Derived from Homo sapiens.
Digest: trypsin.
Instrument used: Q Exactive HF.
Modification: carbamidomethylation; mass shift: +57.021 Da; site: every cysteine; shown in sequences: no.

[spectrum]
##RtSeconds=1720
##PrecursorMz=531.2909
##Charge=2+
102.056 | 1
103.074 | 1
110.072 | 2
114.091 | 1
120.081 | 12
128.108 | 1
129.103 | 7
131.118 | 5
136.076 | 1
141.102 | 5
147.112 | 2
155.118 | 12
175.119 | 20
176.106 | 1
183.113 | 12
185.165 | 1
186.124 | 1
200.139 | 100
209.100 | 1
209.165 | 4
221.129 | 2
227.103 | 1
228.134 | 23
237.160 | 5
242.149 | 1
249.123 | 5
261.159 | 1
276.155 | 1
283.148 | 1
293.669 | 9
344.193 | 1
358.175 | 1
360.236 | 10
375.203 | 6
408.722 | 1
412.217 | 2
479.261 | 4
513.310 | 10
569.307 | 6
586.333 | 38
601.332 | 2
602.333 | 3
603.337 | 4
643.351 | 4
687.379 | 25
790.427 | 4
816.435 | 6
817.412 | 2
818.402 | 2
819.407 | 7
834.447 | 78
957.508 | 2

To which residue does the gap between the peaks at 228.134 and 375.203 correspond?
Taking the difference yields 147.069, in agreement with phenylalanine (F), residue mass 147.068.

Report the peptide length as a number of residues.
9 amino acid residues.

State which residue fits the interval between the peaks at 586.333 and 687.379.
The gap amounts to 101.046; the matching residue is threonine (T) at residue mass 101.048.

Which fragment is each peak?
175.119 -> y1+ +R | 360.236 -> y3+ +GK | 586.333 -> y5+ +PE | 293.669 -> y5++ | 687.379 -> y6+ +T | 344.193 -> y6++ | 834.447 -> y7+ +F | 228.134 -> b2+ +NI | 375.203 -> b3+ +F | 569.307 -> y5-NH3+ | 816.435 -> y7-H2O+ | 408.722 -> y7-H2O++ | 358.175 -> b3-NH3+ | 200.139 -> a2+ | 186.124 -> GK internal | 221.129 -> FT-CO internal | 227.103 -> PE internal | 249.123 -> FT internal | 261.159 -> IF internal | 412.217 -> PEGK internal | 102.056 -> Imm-E | 120.081 -> Imm-F

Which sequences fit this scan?
NIFTPEGKR (0.99)